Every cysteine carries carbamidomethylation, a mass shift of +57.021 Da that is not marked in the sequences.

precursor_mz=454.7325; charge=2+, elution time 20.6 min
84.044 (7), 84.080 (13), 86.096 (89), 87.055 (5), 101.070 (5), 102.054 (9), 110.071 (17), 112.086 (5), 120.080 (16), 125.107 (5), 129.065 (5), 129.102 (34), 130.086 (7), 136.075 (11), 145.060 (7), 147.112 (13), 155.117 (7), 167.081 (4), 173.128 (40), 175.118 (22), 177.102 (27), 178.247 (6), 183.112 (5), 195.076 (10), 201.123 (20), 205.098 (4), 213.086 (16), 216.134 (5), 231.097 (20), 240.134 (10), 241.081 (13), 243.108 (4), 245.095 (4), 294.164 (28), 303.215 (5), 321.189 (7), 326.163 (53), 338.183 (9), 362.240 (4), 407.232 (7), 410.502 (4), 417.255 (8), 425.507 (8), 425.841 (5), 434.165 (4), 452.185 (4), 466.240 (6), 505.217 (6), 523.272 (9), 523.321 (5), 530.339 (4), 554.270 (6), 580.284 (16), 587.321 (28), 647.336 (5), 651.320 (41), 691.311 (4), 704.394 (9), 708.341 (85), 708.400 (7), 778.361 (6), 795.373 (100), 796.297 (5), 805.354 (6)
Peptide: LSGANQYR
Assignment confidence: confident, 99%
Modifications: none | Theoretical neutral mass: 907.4512 Da | Mass error: -0.8 ppm | Intensity explained: 57% | Bond coverage: 7 of 7 | Order not shown by the fragments: none
Fragment assignments: 175.118 (y1); 338.183 (y2); 466.240 (y3); 580.284 (y4); 651.320 (y5); 326.163 (y5^2); 708.341 (y6); 795.373 (y7); 201.123 (b2); 691.311 (y6-NH3); 183.112 (b2-H2O); 240.134 (b3-H2O); 173.128 (a2); 129.065 (internal GA); 145.060 (internal SG); 243.108 (internal NQ); 84.044 (Q-NH3 immonium); 86.096 (L/I immonium); 87.055 (N immonium); 101.070 (Q immonium); 112.086 (R-NH3 immonium); 136.075 (Y immonium)

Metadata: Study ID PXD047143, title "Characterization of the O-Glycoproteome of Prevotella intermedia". Material from Prevotella intermedia ATCC 25611 = DSM 20706 was analysed. Sample details: strain: ATCC 25611. Proteolytic enzyme: trypsin. The peptides were measured on Orbitrap Fusion Lumos.